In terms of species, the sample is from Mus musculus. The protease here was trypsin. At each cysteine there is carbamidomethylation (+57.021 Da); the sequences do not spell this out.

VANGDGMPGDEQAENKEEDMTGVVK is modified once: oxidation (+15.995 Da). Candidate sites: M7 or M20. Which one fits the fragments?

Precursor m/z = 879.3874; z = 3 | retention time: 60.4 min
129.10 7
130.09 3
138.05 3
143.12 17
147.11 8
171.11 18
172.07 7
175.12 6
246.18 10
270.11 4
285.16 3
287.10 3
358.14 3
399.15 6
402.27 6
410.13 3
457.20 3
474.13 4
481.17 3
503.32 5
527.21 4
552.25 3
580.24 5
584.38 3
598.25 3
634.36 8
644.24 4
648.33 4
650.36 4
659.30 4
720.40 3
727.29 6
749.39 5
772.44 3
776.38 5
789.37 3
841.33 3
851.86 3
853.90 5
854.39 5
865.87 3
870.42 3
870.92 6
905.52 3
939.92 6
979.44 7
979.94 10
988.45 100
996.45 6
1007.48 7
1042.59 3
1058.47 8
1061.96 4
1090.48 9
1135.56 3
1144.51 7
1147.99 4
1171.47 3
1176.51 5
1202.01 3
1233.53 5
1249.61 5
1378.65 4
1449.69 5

Supporting ion data: y6 at 634.36, y18^2+ at 988.45 and y9 at 1007.48. Fit: M7, not M20. M7 carries the modification: VANGDGM[Oxidation]PGDEQAENKEEDMTGVVK.

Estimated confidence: 99%
Marked peaks:
988.45 → y18^2+
171.11 → b2
143.12 → a2
979.94 → y18-17^2+
246.18 → y2
1090.48 → y20^2+
147.11 → y1
634.36 → y6
1144.51 → y22-64^2+
129.10 → y1-18
1007.48 → y9
172.07 → NG internal
979.44 → y18-18^2+
402.27 → y4
939.92 → y17^2+
1233.53 → y23^2+
853.90 → y15^2+
1176.51 → y22^2+
749.39 → y7
1249.61 → y11
1449.69 → y13
503.32 → y5
527.21 → PGDEQ internal
1061.96 → y19^2+
644.24 → b7-17
1378.65 → y12
1147.99 → y21^2+
270.11 → PGD internal
598.25 → PGDEQA internal
789.37 → y14^2+
287.10 → NGD internal
1135.56 → y10
457.20 → b5
285.16 → b3
130.09 → y1-17
358.14 → ANGD internal